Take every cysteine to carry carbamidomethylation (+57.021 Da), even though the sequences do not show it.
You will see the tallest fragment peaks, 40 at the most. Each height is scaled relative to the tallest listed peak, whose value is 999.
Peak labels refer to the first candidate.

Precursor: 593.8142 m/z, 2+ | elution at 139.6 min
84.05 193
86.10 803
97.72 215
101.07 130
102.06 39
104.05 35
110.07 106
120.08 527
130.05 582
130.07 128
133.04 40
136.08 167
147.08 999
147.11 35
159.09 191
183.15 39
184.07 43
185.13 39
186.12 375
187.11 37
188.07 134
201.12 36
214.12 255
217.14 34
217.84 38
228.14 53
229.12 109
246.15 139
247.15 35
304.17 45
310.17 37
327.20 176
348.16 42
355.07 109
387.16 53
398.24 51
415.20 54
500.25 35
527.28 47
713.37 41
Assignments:
* 147.08 = y1+ +Q
* 246.15 = y2+ +V
* 214.12 = b2+ +NV
* 327.20 = b3+ +L
* 398.24 = b4+ +A
* 527.28 = b5+ +E
* 713.37 = b6+ +W
* 130.05 = y1-NH3+
* 228.14 = y2-H2O+
* 229.12 = y2-NH3+
* 310.17 = b3-NH3+
* 186.12 = a2+
* 185.13 = internal-LA
* 387.16 = internal-AEW
* 415.20 = internal-WLD
* 500.25 = internal-LAEW
* 84.05 = immonium E-H2O
* 86.10 = immonium L/I
* 101.07 = immonium Q
* 102.06 = immonium E
* 159.09 = immonium W
Proposed sequence: NVLAEWLDVQ - 0.99
Modified residues: none; Precursor mass error: +9.1 ppm; Bonds covered: 7 of 9; Precursor neutral mass: 1185.614 Da; Specificity: one end was not made by the enzyme; Residues the ladder does not order: N1-V2, L7-D8

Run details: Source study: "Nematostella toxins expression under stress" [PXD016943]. The sample was sourced from Nematostella vectensis. The sample: material: whole polyps (3 females pooled); strain: North Carolina population; treatment: control (20 °C, normal conditions). For digestion, trypsin was used. Instrument used: Q Exactive. Fragmentation used: HCD.